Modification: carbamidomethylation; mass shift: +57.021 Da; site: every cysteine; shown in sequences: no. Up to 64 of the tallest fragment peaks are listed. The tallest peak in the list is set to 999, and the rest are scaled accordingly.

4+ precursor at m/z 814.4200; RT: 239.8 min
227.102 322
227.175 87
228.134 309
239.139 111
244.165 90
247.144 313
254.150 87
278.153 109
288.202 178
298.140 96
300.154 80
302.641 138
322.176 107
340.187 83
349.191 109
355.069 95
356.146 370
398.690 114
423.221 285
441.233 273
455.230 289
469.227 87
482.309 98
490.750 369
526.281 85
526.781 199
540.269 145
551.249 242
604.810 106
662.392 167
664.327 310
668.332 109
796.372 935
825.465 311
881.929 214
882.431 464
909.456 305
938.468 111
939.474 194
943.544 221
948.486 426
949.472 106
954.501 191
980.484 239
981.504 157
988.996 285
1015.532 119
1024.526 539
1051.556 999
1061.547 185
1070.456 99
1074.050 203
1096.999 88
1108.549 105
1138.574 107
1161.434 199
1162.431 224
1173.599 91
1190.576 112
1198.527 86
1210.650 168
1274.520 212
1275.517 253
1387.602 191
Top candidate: [+42.0106]-PVTTPEEIAQVATISANGDKEIGNIISDAMK
Probability correct: 0.99
Alternatives: nothing close
PTMs: acetylation on the N-terminus
Elemental formula: C139H232N36O51S
Calculated monoisotopic mass: 3253.6388 Da
Share of listed intensity explained: 49%
Protein match: 60 kDa heat shock protein, mitochondrial (HSPD1, P10809)
Residues: 161-191
Species: Homo sapiens
Residues the ladder does not order: P1-V2, P5-E7, S15-E21, G23-I25, S27-D28, M30-K31
Marked peaks: 796.372 is b7 | 1024.526 is y20++ | 948.486 is y9 | 356.146 is int(PEE) | 227.102 is int(PE) | 664.327 is y6 | 228.134 is int(QV) | 909.456 is b8 | 988.996 is y19++ | 423.221 is b4-H2O | 441.233 is b4 | 551.249 is y5 | 980.484 is b9 | 881.929 is y17++ | 1074.050 is y21++ | 1061.547 is y10 | 540.269 is int(PEEIA) | 1190.576 is b11-NH3 | 239.139 is b2 | 938.468 is y18++ | 278.153 is y2 | 349.191 is y3 | 322.176 is b3-H2O | 1108.549 is b10 | 1173.599 is y23++ | 227.175 is int(II) | 469.227 is int(PEEI) | 340.187 is b3 | 300.154 is int(TTP)

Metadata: Sample from Homo sapiens. Sample details: strain: OVISE; material: cultured cells; genotype: ARID1A mutant with tet-inducible wild-type ARID1A; treatment: vehicle (DMSO); time: 96 h; medium: RPMI 1640 with 10% fetal calf serum. Digest: trypsin. The data were collected using HCD fragmentation.